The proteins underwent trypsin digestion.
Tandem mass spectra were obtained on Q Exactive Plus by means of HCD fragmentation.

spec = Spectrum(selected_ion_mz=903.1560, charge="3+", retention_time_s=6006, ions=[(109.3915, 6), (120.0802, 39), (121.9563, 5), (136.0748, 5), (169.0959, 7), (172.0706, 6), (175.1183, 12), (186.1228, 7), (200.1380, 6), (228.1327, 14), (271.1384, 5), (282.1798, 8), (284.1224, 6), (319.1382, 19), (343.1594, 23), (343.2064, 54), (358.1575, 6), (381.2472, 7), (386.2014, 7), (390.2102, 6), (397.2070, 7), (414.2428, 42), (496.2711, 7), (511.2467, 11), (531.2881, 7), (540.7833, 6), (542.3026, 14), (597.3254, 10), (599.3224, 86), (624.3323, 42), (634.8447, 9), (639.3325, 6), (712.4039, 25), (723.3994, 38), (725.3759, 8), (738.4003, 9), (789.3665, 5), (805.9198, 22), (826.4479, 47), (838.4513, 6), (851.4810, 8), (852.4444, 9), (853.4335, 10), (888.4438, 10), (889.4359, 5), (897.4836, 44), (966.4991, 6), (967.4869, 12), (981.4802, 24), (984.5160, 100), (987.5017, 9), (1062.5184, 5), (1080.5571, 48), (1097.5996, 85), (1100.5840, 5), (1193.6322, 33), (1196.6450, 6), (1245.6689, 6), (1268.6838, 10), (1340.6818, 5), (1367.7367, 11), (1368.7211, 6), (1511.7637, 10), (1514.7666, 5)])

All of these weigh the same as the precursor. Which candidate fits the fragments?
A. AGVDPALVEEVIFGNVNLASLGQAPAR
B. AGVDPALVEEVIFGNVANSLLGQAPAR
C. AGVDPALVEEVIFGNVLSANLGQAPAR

AGVDPALVEEVIFGNVLSANLGQAPAR, candidate C. Totals of matched b and y ions: 18 for A, 18 for B and 21 for C.

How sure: secure
Labelled peaks:
120.0802: immonium F
169.0959: internal-PA
172.0706: internal-GN
175.1183: y1
200.1380: a3
228.1327: b3
271.1384: internal-GNV
282.1798: internal-PAL
284.1224: internal-DPA
319.1382: internal-FGN
343.1594: b4
343.2064: y3
358.1575: internal-VEE
381.2472: internal-PALV
386.2014: internal-LSAN
397.2070: internal-DPAL
414.2428: y4
511.2467: b6
542.3026: y5
599.3224: y6
624.3323: b7
639.3325: internal-PALVEE
712.4039: y7
723.3994: b8
826.4479: y8
852.4444: b9
897.4836: y9
966.4991: y10-H2O
967.4869: y10-NH3
981.4802: b10
984.5160: y10
1080.5571: b11
1097.5996: y11
1193.6322: b12
1367.7367: y14
1511.7637: b15